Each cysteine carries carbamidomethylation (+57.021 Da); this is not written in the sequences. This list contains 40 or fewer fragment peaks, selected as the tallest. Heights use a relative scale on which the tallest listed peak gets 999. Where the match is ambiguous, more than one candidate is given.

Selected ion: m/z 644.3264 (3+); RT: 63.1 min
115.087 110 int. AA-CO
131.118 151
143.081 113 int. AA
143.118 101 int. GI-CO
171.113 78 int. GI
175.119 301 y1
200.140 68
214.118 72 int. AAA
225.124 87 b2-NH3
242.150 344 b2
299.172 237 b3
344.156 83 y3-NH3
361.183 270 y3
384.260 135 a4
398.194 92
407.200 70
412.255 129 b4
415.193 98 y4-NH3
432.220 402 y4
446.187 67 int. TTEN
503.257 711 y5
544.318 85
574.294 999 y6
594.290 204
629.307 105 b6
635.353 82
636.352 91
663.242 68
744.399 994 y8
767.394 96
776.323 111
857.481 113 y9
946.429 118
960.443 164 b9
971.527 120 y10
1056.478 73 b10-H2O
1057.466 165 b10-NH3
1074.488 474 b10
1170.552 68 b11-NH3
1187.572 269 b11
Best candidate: LQGIGCTTENLVAAAAGER
Probability: 99%
Modified residues: only the fixed ones
Formula: C79H135N25O29S
Theoretical neutral mass: 1929.9578 Da
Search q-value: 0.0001
Precursor neutral mass: 1929.957 Da

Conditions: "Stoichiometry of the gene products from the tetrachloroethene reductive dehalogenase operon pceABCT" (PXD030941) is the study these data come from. The sample originates from Dehalobacter restrictus. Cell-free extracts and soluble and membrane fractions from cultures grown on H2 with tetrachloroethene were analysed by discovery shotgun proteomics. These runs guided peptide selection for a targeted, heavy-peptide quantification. Peptides were generated by digestion with trypsin. Tandem mass spectra were obtained on Orbitrap Exploris 480 by means of HCD fragmentation.